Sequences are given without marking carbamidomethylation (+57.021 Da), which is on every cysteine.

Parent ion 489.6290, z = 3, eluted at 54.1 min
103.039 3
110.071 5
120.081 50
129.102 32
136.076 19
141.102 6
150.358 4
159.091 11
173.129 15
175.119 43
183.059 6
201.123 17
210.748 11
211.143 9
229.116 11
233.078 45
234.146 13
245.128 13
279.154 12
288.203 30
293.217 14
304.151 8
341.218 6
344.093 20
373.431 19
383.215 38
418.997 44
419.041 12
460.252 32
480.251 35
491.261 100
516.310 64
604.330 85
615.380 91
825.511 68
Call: KAPPTFPIVVEIR 90%
Share of listed intensity explained: 35%
Backbone bonds with an ion: 5 of 12
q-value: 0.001
Protein's organism: Chlamydomonas reinhardtii
Order taken from the database: K1-F6, P7-I8, V10-E11
What each peak is: 175.119 y1, 288.203 y2, 516.310 y4, 615.380 y5, 825.511 y7, 120.081 immonium F

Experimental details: Source organism: Chlamydomonas reinhardtii. Conditions of this sample: material: cells, membrane-enriched pellet; treatment: UV-B; time: 16 h; medium: High Salt Medium. Enzyme: trypsin. Instrument of acquisition: Q Exactive HF.